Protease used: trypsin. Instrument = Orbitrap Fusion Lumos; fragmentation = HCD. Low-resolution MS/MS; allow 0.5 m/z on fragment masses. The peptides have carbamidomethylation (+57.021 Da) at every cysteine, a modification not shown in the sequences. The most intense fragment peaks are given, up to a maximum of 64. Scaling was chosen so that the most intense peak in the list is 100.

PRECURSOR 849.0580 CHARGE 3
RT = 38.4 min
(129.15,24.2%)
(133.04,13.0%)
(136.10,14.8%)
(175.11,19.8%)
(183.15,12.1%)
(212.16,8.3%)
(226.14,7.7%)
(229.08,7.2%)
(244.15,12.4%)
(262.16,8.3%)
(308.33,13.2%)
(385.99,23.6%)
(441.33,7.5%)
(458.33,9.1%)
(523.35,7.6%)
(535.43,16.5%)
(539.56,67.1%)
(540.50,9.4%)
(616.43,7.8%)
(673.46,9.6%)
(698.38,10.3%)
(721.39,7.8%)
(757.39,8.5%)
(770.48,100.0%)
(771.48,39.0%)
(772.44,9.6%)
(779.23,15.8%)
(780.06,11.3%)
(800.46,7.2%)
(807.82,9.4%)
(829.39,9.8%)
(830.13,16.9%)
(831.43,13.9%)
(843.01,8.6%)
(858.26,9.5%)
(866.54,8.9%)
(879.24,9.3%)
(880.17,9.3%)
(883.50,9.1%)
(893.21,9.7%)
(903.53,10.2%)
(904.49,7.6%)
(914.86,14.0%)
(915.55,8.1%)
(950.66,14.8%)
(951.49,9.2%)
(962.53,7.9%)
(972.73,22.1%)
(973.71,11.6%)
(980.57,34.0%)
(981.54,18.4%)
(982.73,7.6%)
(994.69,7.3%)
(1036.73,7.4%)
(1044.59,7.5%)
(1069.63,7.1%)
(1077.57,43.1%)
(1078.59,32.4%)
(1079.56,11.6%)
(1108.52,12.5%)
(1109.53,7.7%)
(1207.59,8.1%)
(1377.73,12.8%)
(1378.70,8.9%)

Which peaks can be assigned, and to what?
175.11 → y1 +R
458.33 → y4 +PAD
616.43 → y6 +GT
673.46 → y7 +G
770.48 → y8 +P
385.99 → y8(2+)
883.50 → y9 +L
980.57 → y10 +P
1077.57 → y11 +P
539.56 → y11(2+)
893.21 → y17(2+)
1108.52 → b9
1207.59 → b10 +V
1044.59 → b19(2+)
441.33 → y4-17
866.54 → y9-17
962.53 → y10-18
136.10 → Imm-Y
771.48 → y8+i
981.54 → y10+i
1078.59 → y11+i
1109.53 → b9+i

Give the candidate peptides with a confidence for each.
- YSCPRPM[+15.9949]AEVTCPPLPGGTPADR, 99%